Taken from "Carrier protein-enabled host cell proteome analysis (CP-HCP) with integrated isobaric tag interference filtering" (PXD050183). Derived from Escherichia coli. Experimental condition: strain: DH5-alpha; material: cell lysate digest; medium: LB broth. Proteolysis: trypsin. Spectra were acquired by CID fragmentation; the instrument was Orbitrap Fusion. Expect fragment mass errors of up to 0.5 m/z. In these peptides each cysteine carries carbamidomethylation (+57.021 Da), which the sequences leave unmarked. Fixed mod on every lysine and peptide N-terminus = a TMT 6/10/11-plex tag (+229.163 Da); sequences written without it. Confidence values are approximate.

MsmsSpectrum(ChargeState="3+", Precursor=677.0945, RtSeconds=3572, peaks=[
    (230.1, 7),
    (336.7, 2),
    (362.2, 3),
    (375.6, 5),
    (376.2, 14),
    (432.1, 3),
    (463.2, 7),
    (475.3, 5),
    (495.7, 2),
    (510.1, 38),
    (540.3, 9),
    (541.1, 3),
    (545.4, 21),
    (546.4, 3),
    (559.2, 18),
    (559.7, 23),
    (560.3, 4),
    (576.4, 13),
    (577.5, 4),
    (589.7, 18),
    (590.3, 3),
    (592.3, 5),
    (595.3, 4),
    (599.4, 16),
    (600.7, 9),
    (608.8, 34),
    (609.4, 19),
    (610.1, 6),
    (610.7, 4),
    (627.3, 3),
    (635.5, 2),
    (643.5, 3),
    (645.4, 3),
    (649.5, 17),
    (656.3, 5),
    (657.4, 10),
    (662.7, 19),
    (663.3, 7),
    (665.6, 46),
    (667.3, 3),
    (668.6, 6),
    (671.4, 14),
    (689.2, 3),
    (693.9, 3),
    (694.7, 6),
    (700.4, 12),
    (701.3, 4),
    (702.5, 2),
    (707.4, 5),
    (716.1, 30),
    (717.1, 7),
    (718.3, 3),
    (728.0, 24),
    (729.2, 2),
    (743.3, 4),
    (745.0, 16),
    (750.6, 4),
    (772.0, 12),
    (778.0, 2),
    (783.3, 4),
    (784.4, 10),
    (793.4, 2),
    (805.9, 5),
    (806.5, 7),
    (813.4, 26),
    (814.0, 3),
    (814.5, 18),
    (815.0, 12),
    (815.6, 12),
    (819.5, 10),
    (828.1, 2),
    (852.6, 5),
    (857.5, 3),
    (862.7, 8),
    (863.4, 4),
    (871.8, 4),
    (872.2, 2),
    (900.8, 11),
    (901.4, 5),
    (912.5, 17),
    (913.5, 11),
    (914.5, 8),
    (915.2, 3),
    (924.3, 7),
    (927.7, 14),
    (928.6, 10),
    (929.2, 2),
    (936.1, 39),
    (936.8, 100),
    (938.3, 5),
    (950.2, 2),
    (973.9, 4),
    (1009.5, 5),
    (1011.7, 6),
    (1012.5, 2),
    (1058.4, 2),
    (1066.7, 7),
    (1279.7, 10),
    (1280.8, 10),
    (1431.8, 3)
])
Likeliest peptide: YKPGNVVLTPTILR (prob. 99%)
Mods: only the fixed ones; Chemical formula: C89[13C]8H163N21[15N]2O23; Theoretical neutral mass: 2028.2501 Da; Matched intensity: 33%; Cleavages seen: 7 of 13; Species: Escherichia coli; Specificity: one end was not made by the enzyme; Order taken from the database: Y1-K2, P3-N5, P10-T11, I12-R14
Fragment annotation:
y5: 599.4
y6: 700.4
y7: 813.4
y8: 912.5
y9: 1011.7
y12: 1279.7
b2^2+: 376.2
b5^2+: 510.1
b6^2+: 559.7
b7^2+: 608.8
b8^2+: 665.6
b9^2+: 716.1
b11^2+: 815.0
a3 or y13^2+: 819.5
prec-H2O^3+: 671.4
y6 13C: 701.3
y8 13C: 913.5
y9 13C: 1012.5
y12 13C: 1280.8